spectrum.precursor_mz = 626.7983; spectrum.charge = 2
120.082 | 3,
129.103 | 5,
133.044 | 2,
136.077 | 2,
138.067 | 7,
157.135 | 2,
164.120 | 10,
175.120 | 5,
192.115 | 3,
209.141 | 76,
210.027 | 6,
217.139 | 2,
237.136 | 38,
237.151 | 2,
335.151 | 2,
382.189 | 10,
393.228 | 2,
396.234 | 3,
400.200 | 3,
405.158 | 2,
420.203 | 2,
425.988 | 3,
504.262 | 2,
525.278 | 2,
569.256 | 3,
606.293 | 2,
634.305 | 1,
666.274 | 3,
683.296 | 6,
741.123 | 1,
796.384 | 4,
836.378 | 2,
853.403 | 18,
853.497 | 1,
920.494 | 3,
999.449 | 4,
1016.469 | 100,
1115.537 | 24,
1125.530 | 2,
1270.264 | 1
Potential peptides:
- HVYGLNFSC(cam)R - 99%
Mods: carbamidomethylation on C9
Elemental formula: C55H81N17O15S
Backbone bonds with an ion: 8 of 9
Protein match: Protein enabled (LOC113505047, A0A7E5WRE6)
Species: Trichoplusia ni
Peak annotations: y1 = 175.120; y2 = 335.151; y4 = 569.256; y5 = 683.296; y6 = 796.384; y7 = 853.403; y8 = 1016.469; y9 = 1115.537; b2 = 237.136; b3 = 400.200; y3-NH3 = 405.158; y5-NH3 = 666.274; y7-NH3 = 836.378; y8-NH3 = 999.449; b3-H2O = 382.189; a2 = 209.141; immonium F = 120.082; immonium C(cam) = 133.044; immonium Y = 136.077

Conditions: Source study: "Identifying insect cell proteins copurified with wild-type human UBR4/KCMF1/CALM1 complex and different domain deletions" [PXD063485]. Biological source: Trichoplusia ni. Protein cleavage by trypsin. Precursors were fragmented using HCD; instrument: Orbitrap Exploris 480.